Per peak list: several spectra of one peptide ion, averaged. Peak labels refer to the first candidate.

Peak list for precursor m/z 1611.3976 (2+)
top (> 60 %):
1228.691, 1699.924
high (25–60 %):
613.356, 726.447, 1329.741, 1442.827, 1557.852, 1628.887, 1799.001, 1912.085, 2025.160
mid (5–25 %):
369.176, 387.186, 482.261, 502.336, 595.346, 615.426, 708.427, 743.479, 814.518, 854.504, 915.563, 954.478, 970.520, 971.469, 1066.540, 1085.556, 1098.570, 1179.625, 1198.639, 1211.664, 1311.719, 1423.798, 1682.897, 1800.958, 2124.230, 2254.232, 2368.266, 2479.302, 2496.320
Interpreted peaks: y4 502.34, y5 +L 615.43, y6 +Q 743.48, y7 +A 814.52, y8 +T 915.56, y11 +PSE 1228.69, y12 +T 1329.74, y13 +L 1442.83, y14 +D 1557.85, y15 +A 1628.89, y16 +A 1699.92, y17 +V 1799.00, y18 +L 1912.09, y19 +I 2025.16, y20 +V 2124.23, b6 613.36, b7 +I 726.45, b8 +Q 854.50, b10 +DE 1098.57, b13 +VIL 1423.80, b24 2479.30, y11-NH3 1211.66, y12-H2O 1311.72, y16-NH3 1682.90, b6-H2O 595.35, b7-H2O 708.43, b11-H2O 1179.63, int DLSA 387.19
Suggested sequence: IIDLSAIQDEVILVAADLTPSETAQLNLKK
Posterior probability: 99%
Alternatives: none in contention
Elemental formula: C143H245N35O48
Calculated mass: 3220.7806 Da
Intensity explained: 84%
Backbone bonds with an ion: 18 of 29
From protein: Phosphoenolpyruvate-protein phosphotransferase (ptsI, P08839)
Protein positions: 146-175
Protein's organism: Escherichia coli
Residues whose order the peaks leave open: I1-A6, D9-E10, P20-E22, N27-K30

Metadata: Taxon: Escherichia coli. Peptide fragmentation: HCD.